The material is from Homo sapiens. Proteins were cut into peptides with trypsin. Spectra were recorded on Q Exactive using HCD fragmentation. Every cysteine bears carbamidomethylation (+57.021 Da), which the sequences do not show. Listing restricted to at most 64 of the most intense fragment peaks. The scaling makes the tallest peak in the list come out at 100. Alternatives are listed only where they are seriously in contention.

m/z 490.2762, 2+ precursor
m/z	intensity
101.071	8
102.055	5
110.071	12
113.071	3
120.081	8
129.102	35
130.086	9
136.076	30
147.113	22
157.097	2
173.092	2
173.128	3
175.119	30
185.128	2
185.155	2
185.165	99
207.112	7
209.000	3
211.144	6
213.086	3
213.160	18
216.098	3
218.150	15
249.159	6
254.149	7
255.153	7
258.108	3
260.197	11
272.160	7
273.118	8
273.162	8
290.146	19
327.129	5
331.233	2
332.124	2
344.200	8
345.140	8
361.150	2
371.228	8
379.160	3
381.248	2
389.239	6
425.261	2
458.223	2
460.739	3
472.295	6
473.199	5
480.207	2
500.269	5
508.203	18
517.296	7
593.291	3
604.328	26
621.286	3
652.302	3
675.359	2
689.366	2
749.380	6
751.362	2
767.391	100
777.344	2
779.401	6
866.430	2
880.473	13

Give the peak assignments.
147.113: y1; 260.197: y2; 389.239: y3; 517.296: y4; 604.328: y5; 767.391: y6; 880.473: y7; 213.160: b2; 129.102: y1-H2O; 130.086: y1-NH3; 371.228: y3-H2O; 500.269: y4-NH3; 749.380: y6-H2O; 185.165: a2; 216.098: int. SQ; 258.108: int. QE; 327.129: int. SQE-H2O; 345.140: int. SQE; 361.150: int. YSQ-H2O; 379.160: int. YSQ; 458.223: int. SQEL; 508.203: int. YSQE; 101.071: imm Q; 102.055: imm E; 136.076: imm Y

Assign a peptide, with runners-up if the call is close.
VIYSQELK (very high)

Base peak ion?
mz=767.391; ion=y6; description=the last 6 residues (YSQELK), charge 1+